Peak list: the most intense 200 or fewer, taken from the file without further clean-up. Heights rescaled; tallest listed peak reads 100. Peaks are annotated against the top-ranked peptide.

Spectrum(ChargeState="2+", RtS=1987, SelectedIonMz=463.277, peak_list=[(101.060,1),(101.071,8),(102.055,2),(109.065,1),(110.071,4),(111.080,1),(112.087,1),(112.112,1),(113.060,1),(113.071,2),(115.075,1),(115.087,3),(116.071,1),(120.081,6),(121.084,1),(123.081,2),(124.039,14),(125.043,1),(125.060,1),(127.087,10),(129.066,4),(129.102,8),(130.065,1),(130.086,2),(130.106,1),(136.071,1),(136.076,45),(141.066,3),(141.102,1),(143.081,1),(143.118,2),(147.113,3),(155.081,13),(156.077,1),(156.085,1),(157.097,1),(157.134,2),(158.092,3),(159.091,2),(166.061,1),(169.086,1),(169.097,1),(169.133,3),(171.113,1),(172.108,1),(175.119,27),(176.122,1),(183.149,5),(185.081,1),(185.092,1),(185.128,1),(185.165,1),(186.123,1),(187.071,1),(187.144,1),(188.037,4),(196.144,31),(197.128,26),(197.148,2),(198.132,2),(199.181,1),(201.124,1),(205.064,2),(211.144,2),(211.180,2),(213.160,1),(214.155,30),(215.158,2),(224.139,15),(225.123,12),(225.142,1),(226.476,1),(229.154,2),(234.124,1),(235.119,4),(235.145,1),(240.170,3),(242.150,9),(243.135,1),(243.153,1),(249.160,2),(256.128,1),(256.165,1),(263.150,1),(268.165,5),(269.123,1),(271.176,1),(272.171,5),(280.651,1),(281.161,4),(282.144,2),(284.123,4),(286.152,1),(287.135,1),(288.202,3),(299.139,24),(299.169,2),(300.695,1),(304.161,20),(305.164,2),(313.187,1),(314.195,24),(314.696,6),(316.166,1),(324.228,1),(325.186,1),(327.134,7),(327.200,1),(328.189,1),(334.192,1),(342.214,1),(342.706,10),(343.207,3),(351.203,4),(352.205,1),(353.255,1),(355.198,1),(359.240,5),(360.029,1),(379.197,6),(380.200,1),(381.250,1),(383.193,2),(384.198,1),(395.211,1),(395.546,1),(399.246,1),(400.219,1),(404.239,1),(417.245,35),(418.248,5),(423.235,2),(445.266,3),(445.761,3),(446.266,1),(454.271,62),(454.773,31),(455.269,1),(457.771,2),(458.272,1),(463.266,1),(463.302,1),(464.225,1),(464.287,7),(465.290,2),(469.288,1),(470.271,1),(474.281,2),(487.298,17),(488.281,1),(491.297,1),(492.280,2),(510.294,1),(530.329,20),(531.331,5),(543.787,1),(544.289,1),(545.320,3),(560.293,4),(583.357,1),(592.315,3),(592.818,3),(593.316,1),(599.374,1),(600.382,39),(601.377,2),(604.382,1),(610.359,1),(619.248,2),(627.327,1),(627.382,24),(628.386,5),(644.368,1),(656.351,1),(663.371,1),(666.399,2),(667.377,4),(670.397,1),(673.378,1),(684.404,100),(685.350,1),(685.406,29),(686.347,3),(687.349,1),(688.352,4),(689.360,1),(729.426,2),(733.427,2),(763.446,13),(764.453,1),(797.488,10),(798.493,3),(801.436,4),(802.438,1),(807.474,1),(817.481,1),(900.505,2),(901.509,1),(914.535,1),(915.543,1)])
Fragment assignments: 101.071 (a1), 102.055 (immonium E), 112.087 (immonium R-NH3), 127.087 (internal GP-CO), 143.118 (internal LG-CO), 155.081 (internal GP), 156.085 (internal GP M+1), 158.092 (y1-NH3), 171.113 (internal LG), 175.119 (y1), 176.122 (y1 M+1), 183.149 (internal PL-CO), 211.144 (internal PL), 214.155 (a2), 215.158 (a2 M+1), 224.139 (b2-H2O), 225.123 (b2-NH3), 225.142 (b2-H2O M+1), 242.150 (b2), 243.135 (internal LE), 243.153 (b2 M+1), 268.165 (internal LGP), 271.176 (a3), 281.161 (b3-H2O), 282.144 (b3-NH3), 286.152 (y2-H2O), 287.135 (y2-NH3), 299.169 (b3), 304.161 (y2), 305.164 (y2 M+1), 314.195 (y5²⁺), 314.696 (y5²⁺ M+1), 324.228 (internal PLL), 334.192 (y6-NH3²⁺), 342.706 (y6²⁺), 343.207 (y6²⁺ M+1), 379.197 (b4-NH3), 380.200 (b4-NH3 M+1), 381.250 (internal LGPL), 399.246 (y7²⁺), 400.219 (y3-NH3), 417.245 (y3), 418.248 (y3 M+1), 454.271 (precursor-H2O²⁺), 454.773 (precursor-H2O²⁺ M+1), 491.297 (b5-H2O), 492.280 (b5-NH3), 530.329 (y4), 531.331 (y4 M+1), 604.382 (b6-H2O), 610.359 (y5-NH3), 627.382 (y5), 628.386 (y5 M+1), 666.399 (y6-H2O), 667.377 (y6-NH3), 684.404 (y6), 685.406 (y6 M+1), 733.427 (b7-H2O), 797.488 (y7), 798.493 (y7 M+1)
Assignment: QLGPLLER 99%
Modifications: none
Chemical formula: C41H72N12O12
Share of listed intensity explained: 57%
Backbone bonds with an ion: 7 of 7
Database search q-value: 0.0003
Source protein: Co-chaperone YbbN (C0Q91_08060, D6B7R4)
Protein positions: 84-91
Neutral mass: 924.539 Da
Order not fixed by the main ion series: none

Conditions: The proteins underwent trypsin digestion. The instrument was Orbitrap Exploris 480, and the fragmentation method was HCD.